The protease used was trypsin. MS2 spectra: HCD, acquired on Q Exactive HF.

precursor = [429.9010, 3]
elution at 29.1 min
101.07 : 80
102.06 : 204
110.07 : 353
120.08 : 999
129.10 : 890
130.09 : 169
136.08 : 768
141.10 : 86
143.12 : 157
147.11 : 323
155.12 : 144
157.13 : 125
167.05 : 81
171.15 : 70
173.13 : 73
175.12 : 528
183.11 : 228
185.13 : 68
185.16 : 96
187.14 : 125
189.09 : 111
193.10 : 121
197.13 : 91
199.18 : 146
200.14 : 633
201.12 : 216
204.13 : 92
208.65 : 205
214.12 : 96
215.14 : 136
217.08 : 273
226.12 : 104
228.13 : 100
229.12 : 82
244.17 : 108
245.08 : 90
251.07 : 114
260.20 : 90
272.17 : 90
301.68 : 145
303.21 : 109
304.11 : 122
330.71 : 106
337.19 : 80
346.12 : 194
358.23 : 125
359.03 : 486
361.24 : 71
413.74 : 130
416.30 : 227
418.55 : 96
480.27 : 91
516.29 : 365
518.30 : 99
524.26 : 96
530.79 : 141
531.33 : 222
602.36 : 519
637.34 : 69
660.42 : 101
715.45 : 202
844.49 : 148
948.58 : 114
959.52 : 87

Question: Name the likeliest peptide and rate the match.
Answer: NLTDEIADLKR
Posterior probability: 99%

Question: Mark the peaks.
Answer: 102.06 (imm E), 175.12 (y1), 200.14 (a2), 208.65 (y3²⁺), 228.13 (b2), 301.68 (y5²⁺), 303.21 (y2), 346.12 (int(TDE)), 358.23 (y6²⁺), 413.74 (y7-H2O²⁺), 416.30 (y3), 480.27 (y8²⁺), 530.79 (y9²⁺), 531.33 (y4), 602.36 (y5), 715.45 (y6), 844.49 (y7), 959.52 (y8)

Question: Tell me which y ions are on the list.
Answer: y1, y2, y3, y4, y5, y6, y7, y8 and y9.

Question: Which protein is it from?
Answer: Uncharacterized protein (pdam_00001019, A0A3M6T656, Pocillopora damicornis), residues 1166 to 1176 (shared; other genes: 1).

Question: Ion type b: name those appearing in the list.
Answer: b2.